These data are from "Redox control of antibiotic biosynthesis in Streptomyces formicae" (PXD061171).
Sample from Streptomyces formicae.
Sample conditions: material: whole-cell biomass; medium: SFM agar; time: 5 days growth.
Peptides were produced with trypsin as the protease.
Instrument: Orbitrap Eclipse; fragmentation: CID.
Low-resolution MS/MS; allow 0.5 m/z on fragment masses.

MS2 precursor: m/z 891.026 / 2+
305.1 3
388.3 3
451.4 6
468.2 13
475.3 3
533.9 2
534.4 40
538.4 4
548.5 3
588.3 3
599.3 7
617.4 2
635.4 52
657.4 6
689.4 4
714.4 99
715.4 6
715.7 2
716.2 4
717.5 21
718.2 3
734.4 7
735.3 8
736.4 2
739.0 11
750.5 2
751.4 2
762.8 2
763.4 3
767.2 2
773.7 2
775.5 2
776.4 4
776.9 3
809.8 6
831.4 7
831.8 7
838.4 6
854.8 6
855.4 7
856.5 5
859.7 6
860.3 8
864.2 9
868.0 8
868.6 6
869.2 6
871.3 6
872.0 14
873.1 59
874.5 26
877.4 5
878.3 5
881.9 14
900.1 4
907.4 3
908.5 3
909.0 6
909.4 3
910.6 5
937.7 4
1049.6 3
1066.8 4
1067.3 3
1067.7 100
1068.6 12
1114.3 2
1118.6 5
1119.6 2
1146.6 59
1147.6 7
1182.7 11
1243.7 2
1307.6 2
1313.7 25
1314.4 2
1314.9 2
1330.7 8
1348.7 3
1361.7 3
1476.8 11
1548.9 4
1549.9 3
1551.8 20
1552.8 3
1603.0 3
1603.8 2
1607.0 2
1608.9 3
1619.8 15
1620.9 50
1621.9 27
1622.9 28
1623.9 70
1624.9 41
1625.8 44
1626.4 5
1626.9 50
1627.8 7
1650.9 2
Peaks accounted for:
  451.4 y1
  468.2 b1
  534.4 y4 2+
  538.4 y2
  599.3 b2
  617.4 y3-H2O
  635.4 y3
  714.4 b3
  715.4 b3 M+1
  881.9 precursor-H2O 2+
  1067.7 y4
  1068.6 y4 M+1
  1146.6 b4
  1147.6 b4 M+1
  1182.7 y5
  1243.7 b5
  1313.7 y6
  1330.7 b6
Best hit: (+304.21)-YMDK(+304.21)PSK(+304.21)
Probability correct: 99%
Competing matches: none in contention
Chemical formula: C62[13C]21H136N12[15N]6O21S
Explained intensity: 38%
Bonds covered: 6 of 6
Observed mass: 1780.037 Da